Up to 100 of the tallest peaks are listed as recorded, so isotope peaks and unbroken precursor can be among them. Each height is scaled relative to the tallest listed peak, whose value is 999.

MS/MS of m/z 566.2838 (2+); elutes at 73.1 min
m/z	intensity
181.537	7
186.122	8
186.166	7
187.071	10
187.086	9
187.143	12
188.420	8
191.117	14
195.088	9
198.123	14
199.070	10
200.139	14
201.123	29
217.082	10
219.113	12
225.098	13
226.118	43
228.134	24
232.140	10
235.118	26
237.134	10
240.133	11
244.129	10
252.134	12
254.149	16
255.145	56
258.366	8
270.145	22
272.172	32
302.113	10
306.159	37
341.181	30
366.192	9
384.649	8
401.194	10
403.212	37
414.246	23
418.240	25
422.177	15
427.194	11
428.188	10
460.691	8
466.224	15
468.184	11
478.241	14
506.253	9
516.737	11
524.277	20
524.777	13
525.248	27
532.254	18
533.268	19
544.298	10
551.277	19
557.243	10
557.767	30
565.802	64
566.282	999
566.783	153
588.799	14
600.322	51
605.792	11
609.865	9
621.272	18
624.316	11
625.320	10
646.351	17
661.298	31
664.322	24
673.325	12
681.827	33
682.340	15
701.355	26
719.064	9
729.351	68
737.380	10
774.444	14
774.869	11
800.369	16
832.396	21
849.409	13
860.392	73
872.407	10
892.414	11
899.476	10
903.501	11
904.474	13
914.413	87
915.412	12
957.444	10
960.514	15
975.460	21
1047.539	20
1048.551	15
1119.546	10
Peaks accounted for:
272.172 y2
403.212 y3
532.254 y4
661.298 y5
466.224 y7++
201.123 b2
729.351 b6
860.392 b7
957.444 b8
255.145 y2-NH3
800.369 y6-NH3
914.413 y7-NH3
701.355 a6
832.396 a7
557.767 precursor-NH3++
566.282 precursor++
566.783 precursor++ isotope
915.412 y7-NH3 isotope
Interpretation: SINREEMPR
Confidence: near certain, 99%
Modified residues: none | Calculated mass: 1130.5502 Da | Matched intensity: 59% | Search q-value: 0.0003 | Protein: Threonine--tRNA ligase (thrS, Q8KAN0) | Location: 142-150 | Species: Chlorobaculum tepidum | Neutral mass: 1130.553 Da | Peptide ends: one end was not made by the enzyme

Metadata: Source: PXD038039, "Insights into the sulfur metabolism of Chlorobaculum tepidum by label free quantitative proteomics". The sample was prepared from Chlorobaculum tepidum TLS. Sample details: material: whole cell lysate; time: 20 hours post incubation. The proteins were cleaved with trypsin. Precursors were fragmented using HCD.